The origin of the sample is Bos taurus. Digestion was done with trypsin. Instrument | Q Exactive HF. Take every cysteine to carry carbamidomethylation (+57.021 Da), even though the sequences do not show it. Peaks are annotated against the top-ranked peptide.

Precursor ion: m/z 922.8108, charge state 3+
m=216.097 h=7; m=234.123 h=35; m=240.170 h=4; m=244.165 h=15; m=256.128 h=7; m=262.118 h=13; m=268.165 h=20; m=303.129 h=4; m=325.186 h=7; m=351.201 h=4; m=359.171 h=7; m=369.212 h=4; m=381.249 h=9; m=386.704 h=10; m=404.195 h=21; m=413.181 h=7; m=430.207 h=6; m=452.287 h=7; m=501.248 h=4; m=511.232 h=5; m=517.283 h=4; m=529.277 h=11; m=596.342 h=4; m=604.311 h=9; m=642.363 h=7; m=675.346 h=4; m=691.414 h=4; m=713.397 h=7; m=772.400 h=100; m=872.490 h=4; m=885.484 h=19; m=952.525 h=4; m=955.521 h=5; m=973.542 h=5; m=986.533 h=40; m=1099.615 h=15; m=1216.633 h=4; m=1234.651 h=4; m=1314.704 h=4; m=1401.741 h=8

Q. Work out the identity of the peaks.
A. {"y(2) +PK": 244.165, "y(3) +C": 404.195, "y(4) +L": 517.283, "y(5) +S": 604.311, "y(6) +A": 675.346, "y(7) +P": 772.400, "y(7)^2": 386.704, "y(8) +L": 885.484, "y(9) +T": 986.533, "y(10) +L": 1099.615, "y(12) +SQ": 1314.704, "y(13) +S": 1401.741, "b(2) +NF": 262.118, "b(3) +P": 359.171, "b(4) +A": 430.207, "b(5) +V": 529.277, "b(6) +L": 642.363, "b(7) +A": 713.397, "b(12)": 1234.651, "b(4)-NH3": 413.181, "b(10)-H2O": 952.525, "b(12)-H2O": 1216.633, "a(2)": 234.123, "SQ internal": 216.097, "PAS internal": 256.128, "PAV internal": 268.165, "SSQ internal": 303.129, "LPAS internal": 369.212, "PAVL internal": 381.249, "PAVLA internal": 452.287}

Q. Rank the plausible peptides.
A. NFPAVLAGSLYTMSSQLTLPASLCPK, 99%

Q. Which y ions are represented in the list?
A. y2, y3, y4, y5, y6, y7, y8, y9, y10, y12 and y13.

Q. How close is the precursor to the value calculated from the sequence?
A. Since the calculated m/z is 922.8117, the error works out to -1.0 ppm.

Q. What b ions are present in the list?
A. b2, b3, b4, b5, b6, b7 and b12.

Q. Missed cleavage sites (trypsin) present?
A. Count: 0.